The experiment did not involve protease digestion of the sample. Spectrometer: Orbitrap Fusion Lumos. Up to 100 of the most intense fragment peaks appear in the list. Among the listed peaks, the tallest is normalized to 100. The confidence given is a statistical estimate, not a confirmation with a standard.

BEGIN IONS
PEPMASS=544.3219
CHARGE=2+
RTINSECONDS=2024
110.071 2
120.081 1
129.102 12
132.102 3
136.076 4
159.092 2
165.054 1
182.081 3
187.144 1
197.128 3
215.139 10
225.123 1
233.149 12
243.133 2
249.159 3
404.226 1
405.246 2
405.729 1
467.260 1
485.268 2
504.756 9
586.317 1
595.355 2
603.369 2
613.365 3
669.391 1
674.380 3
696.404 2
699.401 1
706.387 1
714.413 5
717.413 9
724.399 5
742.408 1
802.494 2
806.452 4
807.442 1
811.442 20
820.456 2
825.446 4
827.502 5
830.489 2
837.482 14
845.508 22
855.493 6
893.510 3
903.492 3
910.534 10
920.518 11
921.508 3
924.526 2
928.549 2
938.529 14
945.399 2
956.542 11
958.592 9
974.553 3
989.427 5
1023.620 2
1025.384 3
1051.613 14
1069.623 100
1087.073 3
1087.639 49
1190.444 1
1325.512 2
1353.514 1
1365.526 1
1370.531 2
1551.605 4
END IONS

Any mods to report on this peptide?
No modification to report.

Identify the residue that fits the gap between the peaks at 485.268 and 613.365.
The gap comes to 128.097. The residue that fits is lysine (K), residue mass 128.095.

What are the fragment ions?
132.102: y1 +L
233.149: y2 +T
603.369: y5 +KEL
717.413: y6 +N
845.508: y7 +K
958.592: y8 +L
243.133: b2 +EL
485.268: b4 +KN
613.365: b5 +K
742.408: b6 +E
855.493: b7 +L
956.542: b8 +T
699.401: y6-H2O
827.502: y7-H2O
225.123: b2-H2O
467.260: b4-H2O
595.355: b5-H2O
724.399: b6-H2O
837.482: b7-H2O
938.529: b8-H2O
215.139: a2
714.413: a6
928.549: a8
1087.639: precursor

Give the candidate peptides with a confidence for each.
1. ELKNKELTL: firm